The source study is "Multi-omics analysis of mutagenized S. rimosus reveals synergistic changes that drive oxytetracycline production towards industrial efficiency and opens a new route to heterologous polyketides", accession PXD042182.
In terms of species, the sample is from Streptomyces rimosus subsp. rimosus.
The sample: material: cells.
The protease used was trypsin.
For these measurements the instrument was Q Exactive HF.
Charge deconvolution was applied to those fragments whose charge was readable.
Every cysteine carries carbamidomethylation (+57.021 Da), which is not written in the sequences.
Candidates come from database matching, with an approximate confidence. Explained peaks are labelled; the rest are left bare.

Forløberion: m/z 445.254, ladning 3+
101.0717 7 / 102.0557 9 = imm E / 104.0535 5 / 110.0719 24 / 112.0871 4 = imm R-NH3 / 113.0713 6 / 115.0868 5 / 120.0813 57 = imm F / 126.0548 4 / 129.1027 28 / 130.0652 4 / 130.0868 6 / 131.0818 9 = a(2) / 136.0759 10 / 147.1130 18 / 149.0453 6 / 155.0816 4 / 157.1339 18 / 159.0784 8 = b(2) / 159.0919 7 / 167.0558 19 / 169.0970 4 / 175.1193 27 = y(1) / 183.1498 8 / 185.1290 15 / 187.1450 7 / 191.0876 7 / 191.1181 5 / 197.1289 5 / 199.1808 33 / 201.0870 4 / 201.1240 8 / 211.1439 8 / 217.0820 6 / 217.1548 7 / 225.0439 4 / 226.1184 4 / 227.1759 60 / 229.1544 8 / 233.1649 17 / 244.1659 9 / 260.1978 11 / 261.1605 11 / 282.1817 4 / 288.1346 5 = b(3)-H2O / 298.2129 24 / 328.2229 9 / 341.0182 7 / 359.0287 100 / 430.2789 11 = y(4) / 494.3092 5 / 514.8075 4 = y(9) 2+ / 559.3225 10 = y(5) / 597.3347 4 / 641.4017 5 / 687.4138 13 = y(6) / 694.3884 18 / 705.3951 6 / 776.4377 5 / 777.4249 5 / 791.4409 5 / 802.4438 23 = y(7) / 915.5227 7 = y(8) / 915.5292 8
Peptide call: GTFIIDKEGVVR (confident, 99%)
PTMs: none
Calculated monoisotopic mass: 1332.7402 Da
Cleavages seen: 8 of 11
Protein match: Peroxiredoxin (SRIMR7_28275, A0ABY3Z6V8)
Protein's organism: Streptomyces rimosus
Neutral mass: 1332.740 Da
Residues whose order the peaks leave open: G1-T2, G9-V11